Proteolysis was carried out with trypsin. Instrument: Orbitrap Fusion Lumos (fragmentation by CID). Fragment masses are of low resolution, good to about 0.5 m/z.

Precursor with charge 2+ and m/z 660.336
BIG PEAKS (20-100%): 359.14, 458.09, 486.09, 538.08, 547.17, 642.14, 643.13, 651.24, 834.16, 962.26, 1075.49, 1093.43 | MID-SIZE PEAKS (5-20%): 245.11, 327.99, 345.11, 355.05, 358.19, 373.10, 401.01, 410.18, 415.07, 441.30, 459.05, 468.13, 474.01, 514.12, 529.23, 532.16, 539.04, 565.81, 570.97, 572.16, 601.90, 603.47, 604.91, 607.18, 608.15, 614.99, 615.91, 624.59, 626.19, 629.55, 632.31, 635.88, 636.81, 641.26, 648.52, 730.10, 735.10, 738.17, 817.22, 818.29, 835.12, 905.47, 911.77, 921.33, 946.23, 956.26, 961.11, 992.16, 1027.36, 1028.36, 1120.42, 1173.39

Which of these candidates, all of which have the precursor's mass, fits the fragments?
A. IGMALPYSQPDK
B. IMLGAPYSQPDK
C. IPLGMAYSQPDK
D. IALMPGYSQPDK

B. Matching the b and y ions to the spectrum gives 8 for A, 13 for B, 4 for C and 4 for D.

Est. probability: 99%
Fragment assignments: b2 (245.11), b3 (358.19), y3 (359.14), b4 (415.07), a5 (458.09), b5-H2O (468.13), b5 (486.09), y10-H2O^2+ (529.23), y10^2+ (538.08), parent-H2O^2+ (651.24), y7-NH3 (817.22), y7-NH3 M+1 (818.29), y7 (834.16), y7 M+1 (835.12), y8 (905.47), b9 (961.11), y9 (962.26), y10 (1075.49), b11 (1173.39)